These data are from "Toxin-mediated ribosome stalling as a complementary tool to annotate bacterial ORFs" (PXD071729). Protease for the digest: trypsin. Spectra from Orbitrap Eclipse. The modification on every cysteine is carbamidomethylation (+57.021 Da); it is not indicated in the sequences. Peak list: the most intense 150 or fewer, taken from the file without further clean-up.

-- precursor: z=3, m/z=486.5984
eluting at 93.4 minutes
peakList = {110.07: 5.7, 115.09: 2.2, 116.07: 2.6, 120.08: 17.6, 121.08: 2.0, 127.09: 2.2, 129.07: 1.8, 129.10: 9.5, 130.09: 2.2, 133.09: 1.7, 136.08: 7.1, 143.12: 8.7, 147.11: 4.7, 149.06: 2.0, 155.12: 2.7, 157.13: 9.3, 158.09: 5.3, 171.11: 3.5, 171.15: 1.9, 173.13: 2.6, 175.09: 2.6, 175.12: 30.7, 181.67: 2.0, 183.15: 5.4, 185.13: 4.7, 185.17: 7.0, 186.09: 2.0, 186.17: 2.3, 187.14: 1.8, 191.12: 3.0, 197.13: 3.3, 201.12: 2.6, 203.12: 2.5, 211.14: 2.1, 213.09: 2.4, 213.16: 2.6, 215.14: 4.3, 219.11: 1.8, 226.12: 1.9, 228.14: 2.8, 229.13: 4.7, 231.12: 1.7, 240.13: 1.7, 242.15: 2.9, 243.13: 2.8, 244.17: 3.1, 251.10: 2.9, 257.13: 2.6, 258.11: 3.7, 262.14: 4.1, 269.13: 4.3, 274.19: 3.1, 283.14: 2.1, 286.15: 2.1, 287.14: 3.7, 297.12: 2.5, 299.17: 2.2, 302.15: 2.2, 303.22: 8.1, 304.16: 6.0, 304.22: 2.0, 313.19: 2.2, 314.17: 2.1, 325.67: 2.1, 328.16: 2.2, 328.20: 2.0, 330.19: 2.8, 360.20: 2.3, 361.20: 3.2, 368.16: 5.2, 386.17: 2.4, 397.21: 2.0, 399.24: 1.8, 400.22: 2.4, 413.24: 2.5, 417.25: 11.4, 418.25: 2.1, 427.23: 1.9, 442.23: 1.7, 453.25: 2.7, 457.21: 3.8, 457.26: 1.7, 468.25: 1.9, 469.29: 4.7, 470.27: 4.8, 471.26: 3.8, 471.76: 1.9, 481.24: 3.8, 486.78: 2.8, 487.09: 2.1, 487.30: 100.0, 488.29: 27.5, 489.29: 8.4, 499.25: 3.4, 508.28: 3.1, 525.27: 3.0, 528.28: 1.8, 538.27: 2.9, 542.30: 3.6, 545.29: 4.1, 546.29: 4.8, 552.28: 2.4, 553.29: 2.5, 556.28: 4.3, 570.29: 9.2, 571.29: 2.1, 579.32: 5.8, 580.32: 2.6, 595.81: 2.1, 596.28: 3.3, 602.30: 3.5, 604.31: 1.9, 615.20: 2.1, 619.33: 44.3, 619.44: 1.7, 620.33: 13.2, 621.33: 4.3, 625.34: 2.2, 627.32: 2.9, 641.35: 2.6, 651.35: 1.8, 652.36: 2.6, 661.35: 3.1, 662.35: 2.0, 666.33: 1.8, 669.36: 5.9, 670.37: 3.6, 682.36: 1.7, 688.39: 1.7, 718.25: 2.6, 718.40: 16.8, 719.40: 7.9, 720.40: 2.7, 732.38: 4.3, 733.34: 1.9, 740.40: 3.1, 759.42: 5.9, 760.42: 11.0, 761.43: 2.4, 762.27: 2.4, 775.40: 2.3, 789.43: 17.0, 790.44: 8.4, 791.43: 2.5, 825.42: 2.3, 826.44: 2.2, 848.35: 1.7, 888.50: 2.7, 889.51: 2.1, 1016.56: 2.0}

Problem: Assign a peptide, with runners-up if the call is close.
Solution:
1. IAEGAGAVAVMALER (firm, 99%)

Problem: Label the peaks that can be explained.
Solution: internal GA at 129.07; internal AV-CO at 143.12; a2 at 157.13; y1-NH3 at 158.09; internal AV at 171.11; y1 at 175.12; b2 at 185.13; internal GAG at 186.09; internal VM-CO at 203.12; internal LE-CO at 215.14; internal GAV at 228.14; internal VM at 231.12; internal AVA at 242.15; internal LE at 243.13; internal GAGA at 257.13; internal AEG at 258.11; y2-H2O at 286.15; y2-NH3 at 287.14; internal AGAV at 299.17; internal AVM at 302.15; y2 at 304.16; b3 at 314.17; y3-H2O at 399.24; y3-NH3 at 400.22; y3 at 417.25; y3 isotope at 418.25; b5 at 442.23; y4-H2O at 470.27; y4-NH3 at 471.26; y4 at 488.29; y4 isotope at 489.29; b6 at 499.25; a7 at 542.30; b7-H2O at 552.28; b7 at 570.29; b7 isotope at 571.29; y5-NH3 at 602.30; y5 at 619.33; y5 isotope at 620.33; b8-H2O at 651.35; b8 at 669.36; b8 isotope at 670.37; y6 at 718.40; y6 isotope at 719.40; y6 2nd isotope at 720.40; b9 at 740.40; y7 at 789.43; y7 isotope at 790.44; y8 at 888.50; y8 isotope at 889.51; y10 at 1016.56

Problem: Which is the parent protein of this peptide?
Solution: Pyridoxal 5'-phosphate synthase subunit PdxS (pdxS, P9WII9), residues 38 to 52.

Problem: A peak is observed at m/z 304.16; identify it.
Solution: m/z 304.16 is labelled y2, which refers to the last 2 residues (ER), charge 1+.

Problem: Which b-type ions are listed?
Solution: b2, b3, b5, b6, b7, b8 and b9.